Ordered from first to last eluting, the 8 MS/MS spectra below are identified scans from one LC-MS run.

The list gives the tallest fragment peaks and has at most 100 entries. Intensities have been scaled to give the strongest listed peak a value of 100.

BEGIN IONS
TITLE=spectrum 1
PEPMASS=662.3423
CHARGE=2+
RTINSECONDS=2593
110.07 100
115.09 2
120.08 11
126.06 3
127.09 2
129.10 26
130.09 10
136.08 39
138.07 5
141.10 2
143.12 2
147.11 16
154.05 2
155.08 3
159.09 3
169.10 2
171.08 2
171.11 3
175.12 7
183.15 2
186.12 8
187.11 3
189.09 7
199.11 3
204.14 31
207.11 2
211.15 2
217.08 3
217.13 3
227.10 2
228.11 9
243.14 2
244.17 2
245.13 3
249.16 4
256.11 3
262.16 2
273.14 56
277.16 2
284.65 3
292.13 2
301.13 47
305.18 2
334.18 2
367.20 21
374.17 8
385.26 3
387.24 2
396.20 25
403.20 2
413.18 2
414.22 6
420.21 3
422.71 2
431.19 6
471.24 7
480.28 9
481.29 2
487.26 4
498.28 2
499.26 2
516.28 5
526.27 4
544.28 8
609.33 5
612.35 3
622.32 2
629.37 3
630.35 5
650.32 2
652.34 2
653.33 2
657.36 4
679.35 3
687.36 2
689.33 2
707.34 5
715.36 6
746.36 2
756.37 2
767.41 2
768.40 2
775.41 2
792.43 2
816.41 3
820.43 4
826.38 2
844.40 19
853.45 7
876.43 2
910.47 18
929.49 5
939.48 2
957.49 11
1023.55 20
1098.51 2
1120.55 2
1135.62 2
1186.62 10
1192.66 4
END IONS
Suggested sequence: HYLGPFELYGK, probability 99%
Modified residues: none; Precursor mass error: +3.1 ppm; Intensity explained: 79%
Identified fragments: 147.11: y1+ +K | 204.14: y2+ +G | 367.20: y3+ +Y | 480.28: y4+ +L | 609.33: y5+ +E | 853.45: y7+ +PF | 910.47: y8+ +G | 1023.55: y9+ +L | 1186.62: y10+ +Y | 301.13: b2+ +HY | 414.22: b3+ +L | 471.24: b4+ +G | 284.65: b5++ +P | 715.36: b6+ +F | 844.40: b7+ +E | 422.71: b7++ | 957.49: b8+ +L | 1120.55: b9+ +Y | 129.10: y1-H2O+ | 130.09: y1-NH3+ | 186.12: y2-H2O+ | 187.11: y2-NH3+ | 396.20: b3-H2O+ | 939.48: b8-H2O+ | 273.14: a2+ | 687.36: a6+ | 929.49: a8+ | 653.33: precursor-H2O++ | 127.09: int(GP-CO) | 143.12: int(LG-CO) | 155.08: int(GP) | 171.11: int(LG) | 217.13: int(PF-CO) | 243.14: int(EL) | 245.13: int(PF) | 249.16: int(YL-CO) | 277.16: int(YL) | 334.18: int(YLG) | 374.17: int(PFE) | 431.19: int(GPFE) | 487.26: int(PFEL) | 650.32: int(PFELY) | 707.34: int(PFELYG) | 110.07: imm(H) | 120.08: imm(F) | 136.08: imm(Y)

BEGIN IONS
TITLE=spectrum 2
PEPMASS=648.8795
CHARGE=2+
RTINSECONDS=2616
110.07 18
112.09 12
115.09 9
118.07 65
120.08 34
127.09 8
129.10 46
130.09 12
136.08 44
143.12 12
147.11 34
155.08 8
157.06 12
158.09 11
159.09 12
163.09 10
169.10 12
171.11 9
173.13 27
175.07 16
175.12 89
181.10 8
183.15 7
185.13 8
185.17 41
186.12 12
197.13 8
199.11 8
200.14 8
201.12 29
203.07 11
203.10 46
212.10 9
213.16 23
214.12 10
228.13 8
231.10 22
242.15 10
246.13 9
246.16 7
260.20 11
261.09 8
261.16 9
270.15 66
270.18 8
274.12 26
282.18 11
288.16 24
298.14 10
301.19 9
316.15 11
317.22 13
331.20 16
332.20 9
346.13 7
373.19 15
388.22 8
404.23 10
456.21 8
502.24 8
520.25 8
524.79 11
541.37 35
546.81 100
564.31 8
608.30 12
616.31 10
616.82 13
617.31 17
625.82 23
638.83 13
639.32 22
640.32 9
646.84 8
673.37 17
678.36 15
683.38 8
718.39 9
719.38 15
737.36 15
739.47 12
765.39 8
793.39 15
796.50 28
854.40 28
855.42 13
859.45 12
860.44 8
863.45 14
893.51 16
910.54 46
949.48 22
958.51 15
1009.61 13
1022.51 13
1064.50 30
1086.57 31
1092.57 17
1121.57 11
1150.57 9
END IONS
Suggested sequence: SSLVNGPTPALLK, probability 99%
Modified residues: none; Precursor mass error: -0.4 ppm; Intensity explained: 21%
Identified fragments: 147.11: y1+ +K | 260.20: y2+ +L | 541.37: y5+ +PAL | 739.47: y7+ +PT | 796.50: y8+ +G | 910.54: y9+ +N | 1009.61: y10+ +V | 175.07: b2+ +SS | 288.16: b3+ +L | 129.10: y1-H2O+ | 130.09: y1-NH3+ | 893.51: y9-NH3+ | 157.06: b2-H2O+ | 270.15: b3-H2O+

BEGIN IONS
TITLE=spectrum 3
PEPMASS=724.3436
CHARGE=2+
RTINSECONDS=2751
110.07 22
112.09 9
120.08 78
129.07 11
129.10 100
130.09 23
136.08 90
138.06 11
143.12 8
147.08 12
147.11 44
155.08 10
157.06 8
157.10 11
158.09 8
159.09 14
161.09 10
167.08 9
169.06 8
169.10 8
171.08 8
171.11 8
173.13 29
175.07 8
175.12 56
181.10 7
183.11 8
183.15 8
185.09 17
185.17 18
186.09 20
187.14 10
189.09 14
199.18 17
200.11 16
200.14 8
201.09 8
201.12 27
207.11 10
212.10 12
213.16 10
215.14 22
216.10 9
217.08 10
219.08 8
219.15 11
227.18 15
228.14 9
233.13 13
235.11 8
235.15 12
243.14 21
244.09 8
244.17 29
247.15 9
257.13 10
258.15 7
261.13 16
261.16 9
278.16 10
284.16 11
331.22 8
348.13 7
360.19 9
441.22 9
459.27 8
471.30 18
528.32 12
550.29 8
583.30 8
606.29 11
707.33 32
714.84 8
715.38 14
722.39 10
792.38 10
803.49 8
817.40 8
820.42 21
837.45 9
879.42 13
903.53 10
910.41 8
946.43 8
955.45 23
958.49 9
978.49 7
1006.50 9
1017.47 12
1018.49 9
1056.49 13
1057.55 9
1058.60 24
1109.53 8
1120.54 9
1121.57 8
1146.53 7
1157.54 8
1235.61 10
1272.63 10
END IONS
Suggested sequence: TSLEAEAYAAYMK, probability 99%
Modified residues: none; Precursor mass error: +1.8 ppm; Intensity explained: 25%
Identified fragments: 147.11: y1+ +K | 278.16: y2+ +M | 441.22: y3+ +Y | 583.30: y5+ +AA | 817.40: y7+ +AY | 946.43: y8+ +E | 1017.47: y9+ +A | 1146.53: y10+ +E | 189.09: b2+ +TS | 129.10: y1-H2O+ | 130.09: y1-NH3+ | 261.13: y2-NH3+ | 171.08: b2-H2O+ | 284.16: b3-H2O+ | 161.09: a2+ | 136.08: imm(Y)

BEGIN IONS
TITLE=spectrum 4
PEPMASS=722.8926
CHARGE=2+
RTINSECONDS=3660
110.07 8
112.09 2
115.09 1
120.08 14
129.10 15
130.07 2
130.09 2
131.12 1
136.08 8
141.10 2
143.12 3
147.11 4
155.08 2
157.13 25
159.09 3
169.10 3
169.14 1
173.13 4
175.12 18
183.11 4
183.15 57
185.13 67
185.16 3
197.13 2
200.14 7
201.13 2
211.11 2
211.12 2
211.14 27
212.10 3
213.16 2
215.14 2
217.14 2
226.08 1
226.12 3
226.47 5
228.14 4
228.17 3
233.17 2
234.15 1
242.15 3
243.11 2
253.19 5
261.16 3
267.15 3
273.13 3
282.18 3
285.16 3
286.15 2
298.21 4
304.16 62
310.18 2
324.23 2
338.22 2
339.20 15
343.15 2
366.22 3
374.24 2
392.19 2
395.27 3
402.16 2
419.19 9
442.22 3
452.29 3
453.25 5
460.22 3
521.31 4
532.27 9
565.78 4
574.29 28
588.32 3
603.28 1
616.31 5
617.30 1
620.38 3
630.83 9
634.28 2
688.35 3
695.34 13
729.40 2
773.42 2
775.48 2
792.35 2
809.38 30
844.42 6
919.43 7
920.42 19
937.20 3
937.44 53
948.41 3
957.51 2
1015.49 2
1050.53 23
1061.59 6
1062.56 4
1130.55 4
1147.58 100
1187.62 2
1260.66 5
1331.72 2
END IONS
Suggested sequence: LALPIQNYLDER, probability 99%
Modified residues: none; Precursor mass error: -1.1 ppm; Intensity explained: 76%
Identified fragments: 175.12: y1+ +R | 304.16: y2+ +E | 419.19: y3+ +D | 532.27: y4+ +L | 695.34: y5+ +Y | 809.38: y6+ +N | 937.44: y7+ +Q | 1050.53: y8+ +I | 1147.58: y9+ +P | 574.29: y9++ | 1260.66: y10+ +L | 630.83: y10++ | 185.13: b2+ +LA | 298.21: b3+ +L | 395.27: b4+ +P | 286.15: y2-H2O+ | 402.16: y3-NH3+ | 792.35: y6-NH3+ | 919.43: y7-H2O+ | 920.42: y7-NH3+ | 460.22: y7-H2O++ | 1130.55: y9-NH3+ | 565.78: y9-NH3++ | 157.13: a2+ | 183.15: int(LP-CO) | 211.14: int(LP) | 242.15: int(IQ) | 243.11: int(QN) | 282.18: int(ALP) | 324.23: int(LPI) | 339.20: int(PIQ) | 452.29: int(LPIQ) | 453.25: int(PIQN) | 616.31: int(PIQNY) | 729.40: int(PIQNYL) | 112.09: imm(R-NH3) | 136.08: imm(Y)
Further peaks fit a co-eluting peptide: QVGVPNMVVFLNK [z=2] - 147.11: y1+ | 228.14: b2+ | 285.16: b3+ | 374.24: y3+ | 521.31: y4+ | 620.38: y5+ | 1061.59: y9+

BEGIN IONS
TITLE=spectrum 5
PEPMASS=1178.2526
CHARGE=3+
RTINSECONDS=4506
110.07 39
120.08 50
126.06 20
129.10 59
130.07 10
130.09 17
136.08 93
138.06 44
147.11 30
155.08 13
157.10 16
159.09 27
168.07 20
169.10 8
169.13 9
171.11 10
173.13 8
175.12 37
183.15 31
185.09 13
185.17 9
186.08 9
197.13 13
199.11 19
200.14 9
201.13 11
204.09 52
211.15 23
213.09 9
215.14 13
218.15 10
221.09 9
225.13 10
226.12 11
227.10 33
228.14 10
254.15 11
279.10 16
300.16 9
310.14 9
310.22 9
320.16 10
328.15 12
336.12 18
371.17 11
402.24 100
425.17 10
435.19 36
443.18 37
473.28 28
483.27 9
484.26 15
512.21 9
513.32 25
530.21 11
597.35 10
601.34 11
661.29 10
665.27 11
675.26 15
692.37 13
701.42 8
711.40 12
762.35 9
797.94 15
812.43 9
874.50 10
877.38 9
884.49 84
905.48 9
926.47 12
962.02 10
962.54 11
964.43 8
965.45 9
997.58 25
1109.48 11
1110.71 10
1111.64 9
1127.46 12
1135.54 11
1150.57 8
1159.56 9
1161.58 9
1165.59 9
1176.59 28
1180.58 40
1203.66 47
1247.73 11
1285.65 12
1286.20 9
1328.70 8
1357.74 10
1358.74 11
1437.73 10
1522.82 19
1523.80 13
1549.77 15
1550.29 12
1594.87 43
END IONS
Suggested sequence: VGYDPETDSYPSWLLSQPYSHLLPSVQAPGTK, probability 90%
Modified residues: none; Precursor mass error: +4.6 ppm; Intensity explained: 58%
Identified fragments: 147.11: y1+ +K | 402.24: y4+ +PGT | 473.28: y5+ +A | 601.34: y6+ +Q | 884.49: y9+ +PSV | 997.58: y10+ +L | 1247.73: y12+ +HL | 1594.87: y15+ +PYS | 797.94: y15++ | 905.48: y17++ +SQ | 962.02: y18++ +L | 1203.66: y22++ | 1328.70: y24++ +SY | 1549.77: y28++ | 157.10: b2+ +VG | 320.16: b3+ +Y | 435.19: b4+ +D | 661.29: b6+ +PE | 762.35: b7+ +T | 1127.46: b10+ +DSY | 130.09: y1-NH3+ | 228.14: y5-H2O++ | 129.10: a2+ | 155.08: int(PG) | 169.10: int(AP) | 173.13: int(LS-CO) | 183.15: int(LP-CO) | 185.09: int(PS) | 199.11: int(PE-CO) | 201.13: int(LS) | 211.15: int(LP) | 213.09: int(DP) | 221.09: int(GY) | 226.12: int(QP) | 227.10: int(PE) | 279.10: int(YD) | 310.14: int(PET-H2O) | 328.15: int(PET) | 336.12: int(GYD) | 371.17: int(PSW) | 443.18: int(DPET) | 484.26: int(PSWL) | 530.21: int(PETDS) | 110.07: imm(H) | 136.08: imm(Y) | 159.09: imm(W)

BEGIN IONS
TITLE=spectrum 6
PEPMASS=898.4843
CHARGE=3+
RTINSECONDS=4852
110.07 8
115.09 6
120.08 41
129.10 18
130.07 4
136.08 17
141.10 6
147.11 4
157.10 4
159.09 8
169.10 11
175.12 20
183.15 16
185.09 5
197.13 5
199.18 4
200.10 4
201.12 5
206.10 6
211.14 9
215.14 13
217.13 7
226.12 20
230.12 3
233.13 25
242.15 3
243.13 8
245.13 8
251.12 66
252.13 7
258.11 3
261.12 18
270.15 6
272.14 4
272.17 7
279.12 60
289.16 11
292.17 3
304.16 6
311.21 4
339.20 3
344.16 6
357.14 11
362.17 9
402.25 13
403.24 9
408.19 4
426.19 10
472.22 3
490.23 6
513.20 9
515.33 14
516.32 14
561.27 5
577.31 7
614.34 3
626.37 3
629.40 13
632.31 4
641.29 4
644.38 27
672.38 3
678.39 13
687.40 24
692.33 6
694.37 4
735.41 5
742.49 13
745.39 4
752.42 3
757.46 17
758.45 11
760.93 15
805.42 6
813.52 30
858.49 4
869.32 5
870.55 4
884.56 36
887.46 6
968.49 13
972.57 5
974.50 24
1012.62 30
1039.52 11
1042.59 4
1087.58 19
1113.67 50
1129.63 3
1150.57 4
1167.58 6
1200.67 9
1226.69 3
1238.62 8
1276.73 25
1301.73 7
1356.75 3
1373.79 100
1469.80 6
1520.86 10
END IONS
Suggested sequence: LTYKPVVGNLQEIAQAYIDSFAPR, probability 90%
Modified residues: none; Precursor mass error: +3.2 ppm; Intensity explained: 15%
Identified fragments: 175.12: y1+ +R | 272.17: y2+ +P | 577.31: y5+ +SFA | 289.16: y5++ | 692.33: y6+ +D | 805.42: y7+ +I | 968.49: y8+ +Y | 1039.52: y9+ +A | 1167.58: y10+ +Q | 1238.62: y11+ +A | 215.14: b2+ +LT | 972.57: b9+ | 197.13: b2-H2O+ | 120.08: imm(F) | 136.08: imm(Y)

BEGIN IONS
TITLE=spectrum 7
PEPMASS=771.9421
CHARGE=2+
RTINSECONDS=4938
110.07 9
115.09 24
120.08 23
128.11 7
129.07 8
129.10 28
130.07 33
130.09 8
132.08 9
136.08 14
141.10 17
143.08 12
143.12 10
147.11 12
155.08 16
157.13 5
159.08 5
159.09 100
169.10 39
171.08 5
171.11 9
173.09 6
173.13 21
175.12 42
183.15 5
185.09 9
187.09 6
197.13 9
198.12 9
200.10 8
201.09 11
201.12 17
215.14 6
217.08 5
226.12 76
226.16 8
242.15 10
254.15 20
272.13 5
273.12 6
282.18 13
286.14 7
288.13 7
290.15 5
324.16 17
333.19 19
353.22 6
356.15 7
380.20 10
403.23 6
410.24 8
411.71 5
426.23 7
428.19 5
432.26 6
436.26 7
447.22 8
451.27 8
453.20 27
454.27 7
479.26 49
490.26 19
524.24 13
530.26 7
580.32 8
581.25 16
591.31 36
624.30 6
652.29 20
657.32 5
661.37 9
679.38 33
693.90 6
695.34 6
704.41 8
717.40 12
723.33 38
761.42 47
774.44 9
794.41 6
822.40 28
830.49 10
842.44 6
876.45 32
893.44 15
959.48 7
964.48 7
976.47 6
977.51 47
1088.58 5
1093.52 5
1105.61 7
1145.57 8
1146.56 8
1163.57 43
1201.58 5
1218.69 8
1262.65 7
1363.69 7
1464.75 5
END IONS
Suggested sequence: GVPALQFLGDIVWK, probability 90%
Modified residues: none; Precursor mass error: +5.9 ppm; Intensity explained: 18%
Identified fragments: 147.11: y1+ +K | 333.19: y2+ +W | 432.26: y3+ +V | 717.40: y6+ +GDI | 830.49: y7+ +L | 1105.61: y9+ +QF | 1218.69: y10+ +L | 693.90: y12++ +PA | 254.15: b3+ +GVP | 130.09: y1-NH3+ | 1088.58: y9-NH3+ | 129.10: a2+ | 226.16: a3+ | 120.08: imm(F) | 159.09: imm(W)

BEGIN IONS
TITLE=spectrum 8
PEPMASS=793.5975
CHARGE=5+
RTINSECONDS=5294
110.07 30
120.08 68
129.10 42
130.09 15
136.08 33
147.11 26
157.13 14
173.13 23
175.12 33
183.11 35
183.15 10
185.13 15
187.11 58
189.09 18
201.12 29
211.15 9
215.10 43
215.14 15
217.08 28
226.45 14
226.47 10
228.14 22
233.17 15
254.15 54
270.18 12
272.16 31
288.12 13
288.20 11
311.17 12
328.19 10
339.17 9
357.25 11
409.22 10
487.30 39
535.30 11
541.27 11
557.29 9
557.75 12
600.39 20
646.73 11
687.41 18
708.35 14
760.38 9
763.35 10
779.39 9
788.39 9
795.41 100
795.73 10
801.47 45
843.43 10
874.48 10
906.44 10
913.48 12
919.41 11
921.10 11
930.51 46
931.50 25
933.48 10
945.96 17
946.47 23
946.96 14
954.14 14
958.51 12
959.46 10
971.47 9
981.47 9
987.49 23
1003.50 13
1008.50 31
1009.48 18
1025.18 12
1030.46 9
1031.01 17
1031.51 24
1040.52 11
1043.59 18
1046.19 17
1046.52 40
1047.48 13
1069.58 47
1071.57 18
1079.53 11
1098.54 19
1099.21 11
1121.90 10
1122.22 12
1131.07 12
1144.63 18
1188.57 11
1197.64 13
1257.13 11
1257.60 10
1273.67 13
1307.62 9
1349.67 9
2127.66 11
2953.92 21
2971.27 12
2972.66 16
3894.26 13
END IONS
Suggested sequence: ISALSEAGVIYVM(ox)THDSIGLGEDGPTHQPIEHLASFR, probability 99%
Modified residues: oxidation on M13; Precursor mass error: +1.0 ppm; Intensity explained: 42%
Identified fragments: 175.12: y1+ +R | 409.22: y3+ +SF | 1069.58: y9+ | 535.30: y9++ | 1197.64: y10+ +Q | 795.41: y14++ | 945.96: y17++ +GED | 1031.01: y19++ +GL | 1131.07: y21++ +SI | 1188.57: y22++ +D | 1257.13: y23++ +H | 1307.62: y24++ +T | 921.10: y25+++ +M(ox) | 954.14: y26+++ +V | 1008.50: y27+++ +Y | 1046.19: y28+++ +I | 1121.90: y31+++ +AGV | 201.12: b2+ +IS | 272.16: b3+ +A | 183.11: b2-H2O+ | 254.15: b3-H2O+ | 173.13: a2+ | 228.14: int(AGV) | 270.18: int(GVI) | 288.12: int(SEA) | 110.07: imm(H) | 120.08: imm(F) | 136.08: imm(Y) | 946.47: y17++ 13C | 1031.51: y19++ 13C | 1046.52: y28+++ 13C
Further peaks fit a co-eluting peptide: DVLDGSSVGFMETLENSLAQLR [z=3] - 215.10: b2+ | 288.20: y2+ | 328.19: b3+ | 487.30: y4+ | 600.39: y5+ | 687.41: y6+ | 801.47: y7+ | 930.51: y8+ | 1043.59: y9+ | 1144.63: y10+

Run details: Cleavage enzyme: trypsin. Fragmentation used: HCD.